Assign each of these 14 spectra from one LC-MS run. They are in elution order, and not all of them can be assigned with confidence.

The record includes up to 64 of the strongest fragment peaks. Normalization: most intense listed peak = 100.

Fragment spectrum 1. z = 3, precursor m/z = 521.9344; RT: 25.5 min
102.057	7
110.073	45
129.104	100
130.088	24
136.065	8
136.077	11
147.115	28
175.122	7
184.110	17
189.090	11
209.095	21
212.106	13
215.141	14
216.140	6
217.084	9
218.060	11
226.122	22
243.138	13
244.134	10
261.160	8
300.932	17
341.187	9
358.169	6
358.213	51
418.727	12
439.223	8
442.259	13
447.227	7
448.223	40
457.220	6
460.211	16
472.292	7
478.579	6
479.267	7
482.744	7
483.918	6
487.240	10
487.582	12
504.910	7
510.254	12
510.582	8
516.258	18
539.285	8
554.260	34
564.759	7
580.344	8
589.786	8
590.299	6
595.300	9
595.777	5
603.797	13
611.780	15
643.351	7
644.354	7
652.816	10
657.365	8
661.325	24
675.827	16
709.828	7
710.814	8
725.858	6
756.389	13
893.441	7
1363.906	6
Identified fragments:
147.12 → y1 +K
261.16 → y2 +N
358.21 → y3 +P
756.39 → y6 +NFH
893.44 → y7 +H
447.23 → y7^2+
482.74 → y8^2+ +A
539.29 → y9^2+ +L
661.33 → y11^2+ +DE
483.92 → y12^3+ +K
358.17 → b3 +NKD
603.80 → b10^2+
129.10 → y1-H2O
130.09 → y1-NH3
244.13 → y2-NH3
341.19 → y3-NH3
595.30 → y10-NH3^2+
652.82 → y11-NH3^2+
226.12 → b2-NH3
516.26 → precursor-NH3^3+
102.06 → Imm-E
110.07 → Imm-H
Best hit: NKDELAHNFHPNK
Est. probability: 99%

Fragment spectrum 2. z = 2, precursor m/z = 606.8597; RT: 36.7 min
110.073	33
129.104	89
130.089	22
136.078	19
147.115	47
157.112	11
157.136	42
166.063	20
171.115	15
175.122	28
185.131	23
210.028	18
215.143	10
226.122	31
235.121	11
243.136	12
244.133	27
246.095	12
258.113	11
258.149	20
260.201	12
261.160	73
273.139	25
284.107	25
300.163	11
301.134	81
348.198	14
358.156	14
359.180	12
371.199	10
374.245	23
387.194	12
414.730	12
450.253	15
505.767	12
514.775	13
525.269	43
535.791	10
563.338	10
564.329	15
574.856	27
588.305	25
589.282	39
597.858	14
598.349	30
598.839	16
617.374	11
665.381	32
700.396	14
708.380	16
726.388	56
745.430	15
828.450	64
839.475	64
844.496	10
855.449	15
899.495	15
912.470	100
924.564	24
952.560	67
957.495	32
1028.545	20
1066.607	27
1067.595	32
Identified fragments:
147.12 → y1 +K
261.16 → y2 +N
374.25 → y3 +L
726.39 → b6
839.48 → b7 +I
952.56 → b8 +L
1066.61 → b9 +N
129.10 → y1-H2O
130.09 → y1-NH3
244.13 → y2-NH3
700.40 → y6-NH3
828.45 → y7-H2O
414.73 → y7-H2O^2+
708.38 → b6-H2O
924.56 → a8
597.86 → precursor-H2O^2+
598.35 → precursor-NH3^2+
Best hit: RPIETEILNK
Est. probability: 90%
Likely also present: SGLEYTFNKR (2+, m/z 607.82): y1 175.12, b3 258.15, b4 387.19, y4 564.33, y5 665.38, y7 957.50

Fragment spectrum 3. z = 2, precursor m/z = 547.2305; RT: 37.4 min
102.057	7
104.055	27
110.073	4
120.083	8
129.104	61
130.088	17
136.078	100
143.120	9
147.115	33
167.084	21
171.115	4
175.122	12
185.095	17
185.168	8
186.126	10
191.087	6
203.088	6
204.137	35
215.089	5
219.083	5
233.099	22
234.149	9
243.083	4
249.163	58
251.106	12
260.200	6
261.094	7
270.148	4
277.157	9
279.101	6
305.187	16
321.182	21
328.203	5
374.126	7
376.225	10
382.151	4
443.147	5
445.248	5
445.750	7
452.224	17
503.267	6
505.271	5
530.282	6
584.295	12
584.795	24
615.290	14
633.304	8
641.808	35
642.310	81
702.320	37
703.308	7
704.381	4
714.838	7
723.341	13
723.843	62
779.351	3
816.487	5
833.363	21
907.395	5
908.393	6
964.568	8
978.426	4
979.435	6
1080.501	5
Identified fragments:
147.12 → y1 +K
234.15 → y2 +S
321.18 → y3 +S
452.22 → y4 +M
615.29 → y5 +Y
702.32 → y6 +S
833.36 → y7 +M
261.09 → b2 +EM
129.10 → y1-H2O
130.09 → y1-NH3
243.08 → b2-H2O
374.13 → b3-H2O
102.06 → a1
233.10 → a2
382.15 → MSY internal
104.06 → Imm-M
136.08 → Imm-Y
Best hit: EMMSYMSSK
Est. probability: 99%

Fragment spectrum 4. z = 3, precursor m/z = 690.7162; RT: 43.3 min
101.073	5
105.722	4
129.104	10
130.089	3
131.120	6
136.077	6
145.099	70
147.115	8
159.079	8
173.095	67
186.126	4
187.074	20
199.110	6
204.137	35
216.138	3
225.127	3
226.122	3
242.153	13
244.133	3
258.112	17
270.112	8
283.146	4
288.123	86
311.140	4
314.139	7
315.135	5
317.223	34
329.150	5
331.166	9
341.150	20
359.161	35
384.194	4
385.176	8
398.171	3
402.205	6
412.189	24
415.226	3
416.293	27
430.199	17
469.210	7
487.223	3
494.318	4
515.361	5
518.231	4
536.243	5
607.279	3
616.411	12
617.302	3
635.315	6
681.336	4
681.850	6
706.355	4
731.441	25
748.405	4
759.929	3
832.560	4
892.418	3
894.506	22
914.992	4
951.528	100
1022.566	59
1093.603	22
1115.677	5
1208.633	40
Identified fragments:
147.12 → y1 +K
494.32 → y4 +PLH
832.56 → y7 +PLK
1115.68 → y10 +PGE
759.93 → y14^2+
914.99 → y16^2+ +FY
242.15 → b2 +IQ
129.10 → y1-H2O
130.09 → y1-NH3
225.13 → b2-NH3
101.07 → Imm-Q
136.08 → Imm-Y
Best hit: IQFYTSTNPGEPLKPLHK
Est. probability: 90%
Likely also present: TADAAGYDTVVLGK (2+, m/z 690.87): b2 173.10, y2 204.14, b3 288.12, y3 317.22, b4 359.16, y4 416.29, b5 430.20, b6 487.22, y5 515.36, y6 616.41, y7 731.44, y8 894.51, y9 951.53, y10 1022.57, y11 1093.60, y12 1208.63

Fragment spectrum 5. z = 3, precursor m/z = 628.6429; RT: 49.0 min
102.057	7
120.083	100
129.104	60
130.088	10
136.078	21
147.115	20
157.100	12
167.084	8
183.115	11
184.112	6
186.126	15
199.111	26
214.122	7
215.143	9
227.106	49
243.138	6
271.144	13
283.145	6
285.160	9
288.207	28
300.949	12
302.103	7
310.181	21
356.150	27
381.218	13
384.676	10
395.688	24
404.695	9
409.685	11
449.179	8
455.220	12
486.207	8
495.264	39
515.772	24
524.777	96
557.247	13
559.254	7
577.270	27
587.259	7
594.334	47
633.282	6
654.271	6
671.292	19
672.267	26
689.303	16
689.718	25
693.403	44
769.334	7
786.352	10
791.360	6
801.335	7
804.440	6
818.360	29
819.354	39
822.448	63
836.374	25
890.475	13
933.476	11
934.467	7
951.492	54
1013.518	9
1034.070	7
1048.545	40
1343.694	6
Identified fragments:
147.12 → y1 +K
310.18 → y2 +Y
381.22 → y3 +A
495.26 → y4 +N
594.33 → y5 +V
693.40 → y6 +V
822.45 → y7 +E
951.49 → y8 +E
1048.55 → y9 +P
524.78 → y9^2+
689.30 → b6
836.37 → b7 +F
129.10 → y1-H2O
130.09 → y1-NH3
804.44 → y7-H2O
933.48 → y8-H2O
934.47 → y8-NH3
515.77 → y9-H2O^2+
486.21 → b4-NH3
557.25 → b5-NH3
671.29 → b6-H2O
818.36 → b7-H2O
819.35 → b7-NH3
409.69 → b7-H2O^2+
587.26 → b10-H2O^2+
186.13 → VN-CO internal
199.11 → PE-CO internal
214.12 → VN internal
227.11 → PE internal
285.16 → VNA internal
302.10 → DAD internal
356.15 → PEE internal
455.22 → PEEV internal
102.06 → Imm-E
120.08 → Imm-F
136.08 → Imm-Y
Best hit: QMKDADFPEEVVNAYK
Est. probability: 99%

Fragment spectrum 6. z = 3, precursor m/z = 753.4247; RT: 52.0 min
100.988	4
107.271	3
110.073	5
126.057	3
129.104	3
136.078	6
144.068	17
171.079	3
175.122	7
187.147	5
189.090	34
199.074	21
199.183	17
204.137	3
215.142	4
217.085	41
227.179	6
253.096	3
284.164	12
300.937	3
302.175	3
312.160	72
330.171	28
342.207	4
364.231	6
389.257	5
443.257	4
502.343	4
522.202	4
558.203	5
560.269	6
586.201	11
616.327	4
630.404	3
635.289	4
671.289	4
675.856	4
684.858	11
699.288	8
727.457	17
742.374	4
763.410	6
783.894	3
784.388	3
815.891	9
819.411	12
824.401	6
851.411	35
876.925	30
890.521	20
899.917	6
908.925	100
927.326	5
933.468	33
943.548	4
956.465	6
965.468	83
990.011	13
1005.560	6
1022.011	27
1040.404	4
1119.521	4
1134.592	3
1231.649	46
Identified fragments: none
Best hit: unknown

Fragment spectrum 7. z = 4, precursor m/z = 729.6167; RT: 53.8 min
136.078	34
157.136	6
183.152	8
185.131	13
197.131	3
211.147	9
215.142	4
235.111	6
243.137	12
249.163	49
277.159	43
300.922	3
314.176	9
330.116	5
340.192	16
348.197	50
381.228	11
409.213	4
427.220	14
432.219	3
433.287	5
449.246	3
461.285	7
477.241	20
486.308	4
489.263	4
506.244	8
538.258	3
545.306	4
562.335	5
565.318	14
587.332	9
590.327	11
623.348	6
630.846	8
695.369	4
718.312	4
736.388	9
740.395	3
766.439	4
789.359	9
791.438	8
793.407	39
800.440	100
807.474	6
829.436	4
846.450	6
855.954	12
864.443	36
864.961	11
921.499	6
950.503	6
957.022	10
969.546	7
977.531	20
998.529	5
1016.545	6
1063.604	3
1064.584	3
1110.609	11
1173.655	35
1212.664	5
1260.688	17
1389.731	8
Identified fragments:
486.31 → y4
950.50 → y8
766.44 → y14^2+
846.45 → y15^2+ +C[+57.0215]
506.24 → b5
789.36 → b8 +PDA
136.08 → Imm-Y
Best hit: HVGPDPDAYGSQC[+57.0215]GLANIITESFPNKK
Est. probability: 90%

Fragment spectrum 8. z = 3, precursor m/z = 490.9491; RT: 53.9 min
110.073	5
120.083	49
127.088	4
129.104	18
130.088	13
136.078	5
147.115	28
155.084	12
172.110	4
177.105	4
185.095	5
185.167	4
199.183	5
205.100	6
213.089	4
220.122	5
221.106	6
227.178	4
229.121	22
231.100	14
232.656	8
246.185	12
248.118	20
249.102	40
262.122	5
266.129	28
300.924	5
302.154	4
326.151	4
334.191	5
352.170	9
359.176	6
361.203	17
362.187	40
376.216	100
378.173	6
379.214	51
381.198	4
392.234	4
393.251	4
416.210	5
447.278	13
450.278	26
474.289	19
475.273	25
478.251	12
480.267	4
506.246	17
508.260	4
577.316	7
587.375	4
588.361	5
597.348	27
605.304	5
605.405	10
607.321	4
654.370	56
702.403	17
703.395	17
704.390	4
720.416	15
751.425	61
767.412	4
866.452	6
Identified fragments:
147.12 → y1 +K
246.19 → y2 +V
393.25 → y3 +F
450.28 → y4 +G
597.35 → y5 +F
654.37 → y6 +G
751.43 → y7 +P
376.22 → y7^2+
866.45 → y8 +D
266.13 → b2 +QH
379.21 → b3 +I
720.42 → b6 +ILD
129.10 → y1-H2O
130.09 → y1-NH3
248.12 → b2-H2O
249.10 → b2-NH3
361.20 → b3-H2O
362.19 → b3-NH3
474.29 → b4-H2O
475.27 → b4-NH3
587.38 → b5-H2O
588.36 → b5-NH3
702.40 → b6-H2O
127.09 → PG-CO internal
155.08 → PG internal
177.11 → GF-CO internal
185.10 → DP-CO internal
199.18 → II-CO internal
205.10 → GF internal
213.09 → DP internal
227.18 → II internal
229.12 → LD internal
262.12 → GFG internal
302.15 → PGF internal
352.17 → FGF internal
359.18 → PGFG internal
506.25 → PGFGF internal
110.07 → Imm-H
120.08 → Imm-F
Best hit: QHIILDPGFGFVK
Est. probability: 99%

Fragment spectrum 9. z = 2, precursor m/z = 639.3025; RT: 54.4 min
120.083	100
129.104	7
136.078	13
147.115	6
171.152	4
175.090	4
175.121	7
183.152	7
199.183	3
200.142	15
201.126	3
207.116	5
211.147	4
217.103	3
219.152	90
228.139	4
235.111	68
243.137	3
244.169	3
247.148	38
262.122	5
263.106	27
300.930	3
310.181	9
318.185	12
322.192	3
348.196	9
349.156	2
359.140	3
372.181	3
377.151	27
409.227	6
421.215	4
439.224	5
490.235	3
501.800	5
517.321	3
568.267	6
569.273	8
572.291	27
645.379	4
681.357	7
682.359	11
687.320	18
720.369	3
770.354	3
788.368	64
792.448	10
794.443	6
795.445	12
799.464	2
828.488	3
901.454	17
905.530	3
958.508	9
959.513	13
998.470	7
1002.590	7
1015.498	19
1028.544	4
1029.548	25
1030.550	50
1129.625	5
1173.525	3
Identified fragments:
175.12 → y1 +R
322.19 → y2 +F
409.23 → y3 +S
572.29 → y4 +Y
687.32 → y5 +D
788.37 → y6 +T
901.45 → y7 +I
1015.50 → y8 +N
263.11 → b2 +DF
377.15 → b3 +N
490.24 → b4 +I
770.35 → y6-H2O
998.47 → y8-NH3
359.14 → b3-H2O
235.11 → a2
349.16 → a3
200.14 → NI-CO internal
228.14 → NI internal
262.12 → FN internal
120.08 → Imm-F
136.08 → Imm-Y
Best hit: DFNITDYSFR
Est. probability: 99%
Likely also present: FVAYLIEEYK (2+, m/z 637.85): y1 147.12, b2 247.15, y2 310.18, b3 318.19, y3 439.22, y4 568.27, y5 681.36, y6 794.44, y8 1028.54

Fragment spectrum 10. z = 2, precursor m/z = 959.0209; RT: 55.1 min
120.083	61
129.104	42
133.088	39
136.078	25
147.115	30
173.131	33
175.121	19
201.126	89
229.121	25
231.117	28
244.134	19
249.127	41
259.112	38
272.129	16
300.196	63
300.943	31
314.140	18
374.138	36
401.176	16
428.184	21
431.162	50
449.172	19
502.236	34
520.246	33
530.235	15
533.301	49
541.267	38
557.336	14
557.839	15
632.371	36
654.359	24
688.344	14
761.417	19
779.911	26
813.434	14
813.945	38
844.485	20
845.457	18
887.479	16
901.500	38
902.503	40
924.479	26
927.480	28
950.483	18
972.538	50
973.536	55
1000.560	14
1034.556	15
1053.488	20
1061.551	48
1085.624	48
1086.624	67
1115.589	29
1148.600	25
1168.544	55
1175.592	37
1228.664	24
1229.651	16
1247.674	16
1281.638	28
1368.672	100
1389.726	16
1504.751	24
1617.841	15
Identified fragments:
147.12 → y1 +K
654.36 → y5
1061.55 → y8 +PYF
1175.59 → y9 +N
1389.73 → y11 +TL
1504.75 → y12 +D
1617.84 → y13 +I
201.13 → b2 +SL
300.20 → b3 +V
129.10 → y1-H2O
173.13 → a2
120.08 → Imm-F
136.08 → Imm-Y
Best hit: SLVIDTLNPYFYDKTK
Est. probability: 99%

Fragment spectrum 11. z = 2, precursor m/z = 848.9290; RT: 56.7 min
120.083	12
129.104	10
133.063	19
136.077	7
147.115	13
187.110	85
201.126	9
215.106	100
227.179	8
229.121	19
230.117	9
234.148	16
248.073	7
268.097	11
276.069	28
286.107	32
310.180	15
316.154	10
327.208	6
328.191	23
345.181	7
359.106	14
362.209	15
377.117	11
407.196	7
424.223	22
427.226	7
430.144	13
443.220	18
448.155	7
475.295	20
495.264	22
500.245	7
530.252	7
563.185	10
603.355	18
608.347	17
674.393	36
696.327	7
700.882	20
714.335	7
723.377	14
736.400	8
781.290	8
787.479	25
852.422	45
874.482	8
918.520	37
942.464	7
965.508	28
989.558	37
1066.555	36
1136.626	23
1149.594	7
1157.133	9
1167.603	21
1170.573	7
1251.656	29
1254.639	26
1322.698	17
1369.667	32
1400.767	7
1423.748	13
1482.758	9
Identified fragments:
147.12 → y1 +K
310.18 → y2 +Y
424.22 → y3 +N
495.26 → y4 +A
608.35 → y5 +L
723.38 → y6 +D
852.42 → y7 +E
965.51 → y8 +I
1066.56 → y9 +T
1167.60 → y10 +T
1254.64 → y11 +S
1369.67 → y12 +D
1482.76 → y13 +L
215.11 → b2 +DV
328.19 → b3 +L
443.22 → b4 +D
530.25 → b5 +S
129.10 → y1-H2O
407.20 → y3-NH3
1149.59 → y10-H2O
714.34 → b7-H2O
187.11 → a2
201.13 → LD-CO internal
229.12 → LD internal
316.15 → LDS internal
136.08 → Imm-Y
Best hit: DVLDSTTIEDLANYK
Est. probability: 99%
Likely also present: DC[+57.0215]TADFAMLAQLQSK (2+, m/z 849.91): y2 234.15, b2 276.07, y3 362.21, b3 377.12, b4 448.16, y4 475.30, b5 563.19, y5 603.36, y6 674.39, b7 781.29, y7 787.48, y8 918.52, y9 989.56, y10 1136.63, y11 1251.66, y12 1322.70, y13 1423.75

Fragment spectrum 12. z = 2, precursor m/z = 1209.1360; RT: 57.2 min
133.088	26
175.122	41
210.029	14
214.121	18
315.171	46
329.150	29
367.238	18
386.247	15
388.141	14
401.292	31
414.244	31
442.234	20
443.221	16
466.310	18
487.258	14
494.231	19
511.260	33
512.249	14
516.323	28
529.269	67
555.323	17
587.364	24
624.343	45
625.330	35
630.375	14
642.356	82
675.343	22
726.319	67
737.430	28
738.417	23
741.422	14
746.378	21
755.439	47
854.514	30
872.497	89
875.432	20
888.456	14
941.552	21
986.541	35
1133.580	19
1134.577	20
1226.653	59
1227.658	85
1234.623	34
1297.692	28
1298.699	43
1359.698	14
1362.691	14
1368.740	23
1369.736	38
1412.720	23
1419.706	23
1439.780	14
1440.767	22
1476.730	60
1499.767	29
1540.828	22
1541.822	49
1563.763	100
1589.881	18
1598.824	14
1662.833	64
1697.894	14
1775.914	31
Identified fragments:
175.12 → y1 +R
401.29 → y3 +LL
516.32 → y4 +D
587.36 → y5 +A
872.50 → y8 +PST
986.54 → y9 +N
1133.58 → y10 +M[+15.9949]
1234.62 → y11 +T
1362.69 → y12 +Q
1419.71 → y13 +G
1476.73 → y14 +G
1563.76 → y15 +S
1662.83 → y16 +V
1775.91 → y17 +I
888.46 → y17^2+
315.17 → b3 +SLN
414.24 → b4 +V
529.27 → b5 +D
642.36 → b6 +I
755.44 → b7 +I
854.51 → b8 +V
941.55 → b9 +S
1499.77 → y15-CH4SO
511.26 → b5-H2O
512.25 → b5-NH3
624.34 → b6-H2O
625.33 → b6-NH3
737.43 → b7-H2O
738.42 → b7-NH3
386.25 → a4
214.12 → NV internal
329.15 → NVD internal
442.23 → LNVD internal
1134.58 → y10 isotope
Best hit: SLNVDIIVSGGQTM[+15.9949]NPSTADLLR
Est. probability: 99%
Likely also present: AIEEEFGVTAAAPVAAAAAGAAAEEK (2+, m/z 1208.12): b4 443.22, y7 675.34, y8 746.38, b8 875.43, y14 1226.65, y15 1297.69, y16 1368.74, y18 1540.83, b17 1598.82

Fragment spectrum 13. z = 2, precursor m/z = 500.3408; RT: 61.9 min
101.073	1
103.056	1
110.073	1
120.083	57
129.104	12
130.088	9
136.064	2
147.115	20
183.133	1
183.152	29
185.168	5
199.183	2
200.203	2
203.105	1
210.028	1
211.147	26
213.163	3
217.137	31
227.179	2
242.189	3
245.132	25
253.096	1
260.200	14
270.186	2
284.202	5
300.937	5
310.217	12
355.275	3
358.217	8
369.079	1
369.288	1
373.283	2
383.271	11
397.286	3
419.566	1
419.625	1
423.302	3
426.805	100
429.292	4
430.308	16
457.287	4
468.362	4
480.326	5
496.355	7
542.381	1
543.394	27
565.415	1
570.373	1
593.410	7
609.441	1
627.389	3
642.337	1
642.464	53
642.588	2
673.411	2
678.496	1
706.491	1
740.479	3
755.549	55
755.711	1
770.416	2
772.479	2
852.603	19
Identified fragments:
147.12 → y1 +K
260.20 → y2 +L
373.28 → y3 +I
430.31 → y4 +G
543.39 → y5 +I
642.46 → y6 +V
755.55 → y7 +L
852.60 → y8 +P
426.81 → y8^2+
245.13 → b2 +FP
358.22 → b3 +L
457.29 → b4 +V
570.37 → b5 +I
627.39 → b6 +G
740.48 → b7 +I
129.10 → y1-H2O
130.09 → y1-NH3
242.19 → y2-H2O
355.28 → y3-H2O
217.14 → a2
429.29 → a4
542.38 → a5
183.15 → PL-CO internal
185.17 → LV-CO internal
199.18 → IL-CO internal
211.15 → PL internal
213.16 → LV internal
227.18 → IL internal
270.19 → VIG internal
284.20 → IGI internal
310.22 → PLV internal
383.27 → LVIG internal
397.29 → IGIL internal
423.30 → PLVI internal
480.33 → PLVIG internal
593.41 → PLVIGI internal
120.08 → Imm-F
Best hit: FPLVIGILK
Est. probability: 99%

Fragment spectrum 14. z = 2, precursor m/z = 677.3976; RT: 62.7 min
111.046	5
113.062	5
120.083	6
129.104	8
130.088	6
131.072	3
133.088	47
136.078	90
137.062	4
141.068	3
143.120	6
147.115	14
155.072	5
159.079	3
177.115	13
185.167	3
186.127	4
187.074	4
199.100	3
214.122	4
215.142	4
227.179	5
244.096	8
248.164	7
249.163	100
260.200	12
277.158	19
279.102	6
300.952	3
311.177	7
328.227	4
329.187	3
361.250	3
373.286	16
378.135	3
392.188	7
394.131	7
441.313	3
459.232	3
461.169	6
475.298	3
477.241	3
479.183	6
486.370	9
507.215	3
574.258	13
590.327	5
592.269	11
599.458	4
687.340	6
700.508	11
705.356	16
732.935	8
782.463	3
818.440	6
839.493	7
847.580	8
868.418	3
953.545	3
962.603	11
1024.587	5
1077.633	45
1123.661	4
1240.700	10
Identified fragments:
147.12 → y1 +K
260.20 → y2 +I
373.29 → y3 +I
486.37 → y4 +I
599.46 → y5 +L
700.51 → y6 +T
847.58 → y7 +F
962.60 → y8 +D
1077.63 → y9 +D
1240.70 → y10 +Y
277.16 → b2 +LY
392.19 → b3 +D
507.22 → b4 +D
868.42 → b7 +FTL
129.10 → y1-H2O
130.09 → y1-NH3
249.16 → a2
215.14 → TL internal
227.18 → LI internal
279.10 → YD internal
328.23 → TLI internal
378.14 → DDF internal
394.13 → YDD internal
441.31 → TLII internal
475.30 → FTLI internal
477.24 → DFTL internal
479.18 → DDFT internal
120.08 → Imm-F
136.08 → Imm-Y
Best hit: LYDDFTLIIIK
Est. probability: 99%

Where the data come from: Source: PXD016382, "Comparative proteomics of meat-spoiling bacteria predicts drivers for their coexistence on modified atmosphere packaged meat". Sample conditions: material: bacterial cells; medium: meat simulation medium; time: exponential growth phase. Cleaved with trypsin. For these measurements the instrument was Q Exactive HF-X and fragmentation was done by HCD.